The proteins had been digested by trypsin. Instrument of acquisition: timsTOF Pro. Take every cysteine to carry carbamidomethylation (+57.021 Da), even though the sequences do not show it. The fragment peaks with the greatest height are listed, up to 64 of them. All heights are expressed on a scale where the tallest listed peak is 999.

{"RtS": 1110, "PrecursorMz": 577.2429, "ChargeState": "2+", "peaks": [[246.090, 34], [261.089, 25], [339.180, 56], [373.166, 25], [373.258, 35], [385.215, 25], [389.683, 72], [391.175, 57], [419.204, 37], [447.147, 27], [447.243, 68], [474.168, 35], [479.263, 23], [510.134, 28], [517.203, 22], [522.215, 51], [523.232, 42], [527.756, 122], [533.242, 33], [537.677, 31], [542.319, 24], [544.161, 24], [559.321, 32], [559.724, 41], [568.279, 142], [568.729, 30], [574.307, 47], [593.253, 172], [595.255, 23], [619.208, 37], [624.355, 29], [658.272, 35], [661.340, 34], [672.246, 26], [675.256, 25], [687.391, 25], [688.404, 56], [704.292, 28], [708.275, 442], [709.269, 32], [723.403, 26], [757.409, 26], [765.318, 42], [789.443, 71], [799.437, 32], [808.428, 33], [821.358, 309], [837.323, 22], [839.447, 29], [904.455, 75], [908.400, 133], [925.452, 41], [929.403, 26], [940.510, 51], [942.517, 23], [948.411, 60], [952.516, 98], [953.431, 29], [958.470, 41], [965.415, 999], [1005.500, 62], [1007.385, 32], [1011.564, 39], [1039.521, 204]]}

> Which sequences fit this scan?
GMGSIDAMEDK [confident, 99%]

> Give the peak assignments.
b3: 246.090
ME internal: 261.089
y3-H2O: 373.166
y3: 391.175
DAME internal: 447.147
y4: 522.215
parent-NH3++: 568.729
y5: 593.253
y6: 708.275
y7: 821.358
y8: 908.400
y9-NH3: 948.411
y9: 965.415
b10: 1007.385

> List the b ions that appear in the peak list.
b3 and b10.

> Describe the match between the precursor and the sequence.
The error is -6.8 ppm, given a calculated m/z of 577.2468.

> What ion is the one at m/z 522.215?
That peak, m/z 522.215, is y4: the last 4 residues (MEDK), charge 1+.